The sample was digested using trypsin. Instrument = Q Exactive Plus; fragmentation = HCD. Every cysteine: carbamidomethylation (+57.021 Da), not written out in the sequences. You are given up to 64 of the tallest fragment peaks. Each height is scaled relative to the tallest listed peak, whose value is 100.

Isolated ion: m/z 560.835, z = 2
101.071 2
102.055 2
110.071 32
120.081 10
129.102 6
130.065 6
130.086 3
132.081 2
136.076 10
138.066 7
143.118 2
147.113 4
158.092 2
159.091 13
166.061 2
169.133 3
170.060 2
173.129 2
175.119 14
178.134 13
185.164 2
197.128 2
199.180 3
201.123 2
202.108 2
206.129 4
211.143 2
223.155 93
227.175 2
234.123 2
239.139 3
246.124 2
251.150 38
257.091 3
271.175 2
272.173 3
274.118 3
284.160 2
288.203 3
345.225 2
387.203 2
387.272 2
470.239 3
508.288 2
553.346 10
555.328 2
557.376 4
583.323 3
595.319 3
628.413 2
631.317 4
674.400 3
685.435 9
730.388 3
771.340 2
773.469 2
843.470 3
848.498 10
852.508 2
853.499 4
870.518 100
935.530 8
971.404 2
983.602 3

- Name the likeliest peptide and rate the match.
  HIPVSWLIR
Conf.: near certain, 99%
Could also be: none

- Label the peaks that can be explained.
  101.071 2 ?
102.055 2 ?
110.071 32 imm. H
120.081 10 ?
129.102 6 ?
130.065 6 ?
130.086 3 ?
132.081 2 ?
136.076 10 ?
138.066 7 ?
143.118 2 ?
147.113 4 ?
158.092 2 y1-NH3
159.091 13 imm. W
166.061 2 ?
169.133 3 int PV-CO
170.060 2 ?
173.129 2 ?
175.119 14 y1
178.134 13 ?
185.164 2 ?
197.128 2 int PV
199.180 3 int LI-CO
201.123 2 ?
202.108 2 ?
206.129 4 ?
211.143 2 int IP
223.155 93 a2
227.175 2 int LI
234.123 2 ?
239.139 3 ?
246.124 2 ?
251.150 38 b2
257.091 3 ?
271.175 2 y2-NH3
272.173 3 ?
274.118 3 ?
284.160 2 int PVS
288.203 3 y2
345.225 2 ?
387.203 2 int SWL
387.272 2 ?
470.239 3 int PVSW
508.288 2 ?
553.346 10 ?
555.328 2 ?
557.376 4 ?
583.323 3 int PVSWL
595.319 3 ?
628.413 2 ?
631.317 4 ?
674.400 3 y5
685.435 9 ?
730.388 3 ?
771.340 2 ?
773.469 2 y6
843.470 3 ?
848.498 10 ?
852.508 2 y7-H2O
853.499 4 y7-NH3
870.518 100 y7
935.530 8 ?
971.404 2 ?
983.602 3 y8
Further peaks fit a co-eluting peptide: WSYGAGIVLR, 2+, precursor 561.31. Ions: 274.118 (b2), 387.272 (y3), 557.376 (y5), 628.413 (y6), 685.435 (y7), 848.498 (y8), 935.530 (y9)